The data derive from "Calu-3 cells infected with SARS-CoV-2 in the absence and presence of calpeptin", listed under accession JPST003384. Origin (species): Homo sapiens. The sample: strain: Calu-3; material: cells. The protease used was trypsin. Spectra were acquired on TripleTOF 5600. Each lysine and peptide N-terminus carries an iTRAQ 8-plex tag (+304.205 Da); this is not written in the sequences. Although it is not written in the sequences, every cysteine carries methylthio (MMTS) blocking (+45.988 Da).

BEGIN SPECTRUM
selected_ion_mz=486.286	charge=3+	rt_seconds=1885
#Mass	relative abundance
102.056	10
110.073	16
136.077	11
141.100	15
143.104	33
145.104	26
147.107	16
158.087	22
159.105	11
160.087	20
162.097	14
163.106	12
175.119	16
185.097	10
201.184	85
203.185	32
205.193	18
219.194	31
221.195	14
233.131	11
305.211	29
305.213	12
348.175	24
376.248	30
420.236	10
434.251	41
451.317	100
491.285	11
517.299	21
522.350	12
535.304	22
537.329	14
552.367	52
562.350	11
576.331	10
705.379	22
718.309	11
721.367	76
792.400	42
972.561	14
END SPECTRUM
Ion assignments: 102.056 immonium E; 305.213 intact tag; 434.251 b1; 451.317 y1; 517.299 b2-H2O; 535.304 b2; 552.367 y2; 721.367 b4; 792.400 b5
Hits:
  ETADAITK (0.99)
Formula: C49[13C]14H109N15[15N]2O21
Calculated mass: 1455.8394 Da
Matched intensity: 38%
From protein: Receptor expression-enhancing protein 5 (REEP5, Q00765)
Neutral mass: 1455.836 Da